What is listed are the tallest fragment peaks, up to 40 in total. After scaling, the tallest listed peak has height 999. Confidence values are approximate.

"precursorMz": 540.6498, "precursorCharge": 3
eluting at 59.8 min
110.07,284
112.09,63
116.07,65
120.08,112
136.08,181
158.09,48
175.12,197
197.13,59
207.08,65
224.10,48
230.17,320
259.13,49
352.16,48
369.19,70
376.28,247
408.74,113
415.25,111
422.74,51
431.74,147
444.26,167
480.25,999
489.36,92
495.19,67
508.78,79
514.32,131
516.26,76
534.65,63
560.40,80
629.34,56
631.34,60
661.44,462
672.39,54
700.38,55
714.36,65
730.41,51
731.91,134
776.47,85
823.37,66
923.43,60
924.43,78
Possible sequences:
1. (+229.16)-DRETIN(+0.98)TALK(+229.16), 0.99
Mods: a TMT 6/10/11-plex tag on the N-terminus, deamidation on N6 and a TMT 6/10/11-plex tag on K10 | Formula: C64[13C]8H124N16[15N]2O23 | Error: -1.2 ppm | Intensity explained: 48% | Protein: Twitching motility protein (Synpcc7942_2349, Q31KP0) | Organism: Synechococcus elongatus | Stretches of unproven order: D1-I5
Marked peaks:
ion	m/z
b6²⁺	480.25
y4	661.44
intact tag	230.17
y1	376.28
y2	489.36
y5	776.47
y3	560.40
b4-NH3	714.36
parent-H2O³⁺	534.65
immonium R-NH3	112.09
b5²⁺	422.74

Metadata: The sample was obtained from Synechococcus elongatus PCC 7942 = FACHB-805. Experimental condition: strain: PCC 7942; time: dawn; extract: insoluble pellet fraction. The protease used was trypsin. How were the spectra acquired? On Orbitrap Fusion Lumos, using HCD.